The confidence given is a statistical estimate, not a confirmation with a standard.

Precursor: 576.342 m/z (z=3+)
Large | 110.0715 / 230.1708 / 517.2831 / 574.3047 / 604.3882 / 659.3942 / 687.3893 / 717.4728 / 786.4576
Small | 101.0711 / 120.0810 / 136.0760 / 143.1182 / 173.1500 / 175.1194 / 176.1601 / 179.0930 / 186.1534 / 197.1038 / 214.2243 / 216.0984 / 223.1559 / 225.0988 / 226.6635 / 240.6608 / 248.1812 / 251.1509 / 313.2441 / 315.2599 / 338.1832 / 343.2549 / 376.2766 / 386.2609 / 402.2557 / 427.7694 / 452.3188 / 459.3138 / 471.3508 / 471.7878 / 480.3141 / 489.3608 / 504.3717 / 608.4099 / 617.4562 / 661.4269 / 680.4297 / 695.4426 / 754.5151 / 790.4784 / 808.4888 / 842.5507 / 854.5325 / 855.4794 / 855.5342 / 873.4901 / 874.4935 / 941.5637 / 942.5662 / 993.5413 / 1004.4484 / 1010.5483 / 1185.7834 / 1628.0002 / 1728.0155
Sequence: [+229.1629]-TADGIVSHLK[+100.0160]K[+229.1629]
How sure: 90%
Chemical formula: C71[13C]8H133N17[15N]2O23
Calculated mass: 1726.0031 Da
Matched intensity: 70%
Bond coverage: 9 of 10
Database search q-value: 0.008
Protein: Protein disulfide-isomerase A3 (PDIA3, P30101)
Species: Homo sapiens
Residues the ladder does not order: T1-A2
Assignments: 376.2766 is y(1); 604.3882 is y(2); 717.4728 is y(3); 854.5325 is y(4); 427.7694 is y(4)++; 941.5637 is y(5); 402.2557 is b(2); 517.2831 is b(3); 574.3047 is b(4); 687.3893 is b(5); 786.4576 is b(6); 873.4901 is b(7); 1010.5483 is b(8); 855.4794 is b(7)-H2O; 659.3942 is a(5); 197.1038 is internal SH-CO; 223.1559 is internal HL-CO; 225.0988 is internal SH; 251.1509 is internal HL; 338.1832 is internal SHL; 110.0715 is immonium H; 230.1708 is intact tag; 874.4935 is b(7) iso1

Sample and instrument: Taxonomy: Homo sapiens. Enzyme: trypsin. Source instrument: Q Exactive HF-X. Fragments with a clear isotope pattern were recalculated as singly charged ions.